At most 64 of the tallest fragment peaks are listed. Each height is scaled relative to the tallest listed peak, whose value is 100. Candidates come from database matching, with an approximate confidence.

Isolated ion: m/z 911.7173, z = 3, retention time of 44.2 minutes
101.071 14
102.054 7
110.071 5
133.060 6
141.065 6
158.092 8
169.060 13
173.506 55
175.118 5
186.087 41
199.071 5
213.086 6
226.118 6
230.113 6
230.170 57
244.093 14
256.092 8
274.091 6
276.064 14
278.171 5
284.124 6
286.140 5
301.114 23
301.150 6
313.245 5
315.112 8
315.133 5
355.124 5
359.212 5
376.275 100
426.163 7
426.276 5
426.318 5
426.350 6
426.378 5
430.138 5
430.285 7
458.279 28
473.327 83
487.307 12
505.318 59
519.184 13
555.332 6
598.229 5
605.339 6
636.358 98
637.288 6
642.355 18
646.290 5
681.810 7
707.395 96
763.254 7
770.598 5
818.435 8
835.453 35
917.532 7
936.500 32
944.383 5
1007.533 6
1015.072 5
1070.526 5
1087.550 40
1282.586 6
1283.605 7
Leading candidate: NADMSEDM(+15.99)QQDAVDC(+57.02)ATQAMEK(+229.16) (95%)
Formula: C103[13C]4H174N29[15N]O45S4
Theoretical neutral mass: 2732.1237 Da
Error: +2.3 ppm
Bond coverage: 12 of 21
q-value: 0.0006
Source protein: Dynein light chain 2, cytoplasmic (DYNLL2, Q96FJ2)
Taxon: Homo sapiens
Measured neutral mass: 2732.130 Da
Order taken from the database: N1-A2, M4-S5, E6-D7, M8-V13, D14-C15
Annotation:
376.275 y1+
505.318 y2+
636.358 y3+
707.395 y4+
835.453 y5+
936.500 y6+
1007.533 y7+
1282.586 y9+
186.087 b2+
301.114 b3+
519.184 b5+
763.254 b7+
487.307 y2-H2O+
818.435 y5-NH3+
169.060 b2-NH3+
158.092 a2+
230.113 internal-TQ
244.093 internal-QD
276.064 internal-DC(+57.02)
286.140 internal-DAV
301.150 internal-ATQ
101.071 imm(Q)
102.054 imm(E)
230.170 tag ion

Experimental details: Source species: Homo sapiens. Recorded for this sample: material: pituitary tumour tissue; clinical group: non-functioning pituitary tumour; extract: TiO2 phosphopeptide enrichment; tmt channels: non-invasive/non-recurrent (126), invasive (127, 129), recurrent (130); fraction: bRPLC fraction 2. Proteins were proteolysed with trypsin. Run on LTQ Orbitrap, fragmented with HCD.